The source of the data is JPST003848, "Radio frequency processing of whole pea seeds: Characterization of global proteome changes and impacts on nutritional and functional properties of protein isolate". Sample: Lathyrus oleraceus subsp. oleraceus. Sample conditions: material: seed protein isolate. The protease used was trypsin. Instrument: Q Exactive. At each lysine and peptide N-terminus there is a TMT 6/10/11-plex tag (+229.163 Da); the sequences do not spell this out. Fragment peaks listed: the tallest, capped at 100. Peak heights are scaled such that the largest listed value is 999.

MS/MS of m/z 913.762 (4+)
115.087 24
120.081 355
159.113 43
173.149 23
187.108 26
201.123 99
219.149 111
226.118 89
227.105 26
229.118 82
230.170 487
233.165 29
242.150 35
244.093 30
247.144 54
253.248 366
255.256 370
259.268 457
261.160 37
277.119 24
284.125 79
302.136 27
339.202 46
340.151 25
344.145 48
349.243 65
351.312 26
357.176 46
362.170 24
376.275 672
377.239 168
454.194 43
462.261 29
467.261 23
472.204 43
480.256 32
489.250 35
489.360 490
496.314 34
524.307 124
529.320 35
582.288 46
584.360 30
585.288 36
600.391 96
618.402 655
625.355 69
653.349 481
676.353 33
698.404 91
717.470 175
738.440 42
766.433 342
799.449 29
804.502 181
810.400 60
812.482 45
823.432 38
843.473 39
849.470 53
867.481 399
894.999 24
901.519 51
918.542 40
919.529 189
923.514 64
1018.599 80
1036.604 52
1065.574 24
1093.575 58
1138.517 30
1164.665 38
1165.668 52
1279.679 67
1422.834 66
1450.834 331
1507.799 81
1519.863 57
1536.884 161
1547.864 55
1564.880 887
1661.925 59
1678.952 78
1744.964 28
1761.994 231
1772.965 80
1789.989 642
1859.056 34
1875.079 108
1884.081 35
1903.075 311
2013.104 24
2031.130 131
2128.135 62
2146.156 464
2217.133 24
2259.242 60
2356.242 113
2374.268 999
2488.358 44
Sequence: FFEITPEKNPQLQDLDIFVN(+0.98)SVEIK
Confidence: 99%
PTMs: deamidation on N20; Molecular formula: C161[13C]12H270N33[15N]3O49; Explained intensity: 82%; Bond coverage: 23 of 24; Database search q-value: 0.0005; Order not shown by the fragments: P6-E7
Interpreted peaks:
376.28 y1+
489.36 y2+
618.40 y3+
717.47 y4+
804.50 y5+
919.53 y6+
1018.60 y7+
1165.67 y8+
377.24 b1+
524.31 b2+
653.35 b3+
766.43 b4+
867.48 b5+
1093.58 b7+
1450.83 b8+
1564.88 b9+
1661.93 b10+
1789.99 b11+
1903.08 b12+
2031.13 b13+
2146.16 b14+
2259.24 b15+
2374.27 b16+
600.39 y3-H2O+
901.52 y6-H2O+
923.51 y14-NH3++
849.47 b5-H2O+
1772.97 b11-NH3+
2013.10 b13-H2O+
2128.14 b14-H2O+
2356.24 b16-H2O+
349.24 a1+
496.31 a2+
625.36 a3+
738.44 a4+
1065.57 a7+
1422.83 a8+
1536.88 a9+
1761.99 a11+
1875.08 a12+
159.11 internal SV-CO
187.11 internal SV
201.12 internal DL-CO
219.15 internal FV-CO
226.12 internal PQ
229.12 internal DL
233.17 internal IF-CO
242.15 internal QL
244.09 internal QD
247.14 internal FV
261.16 internal IF
277.12 internal FE
284.13 internal VN(+0.98)S-H2O
302.14 internal VN(+0.98)S
339.20 internal PQL
344.15 internal DLD
357.18 internal LQD
362.17 internal FVN(+0.98)
467.26 internal PQLQ
472.20 internal QDLD
582.29 internal PQLQD
584.36 internal PEK
698.40 internal PEKN
120.08 F immonium
230.17 cleaved tag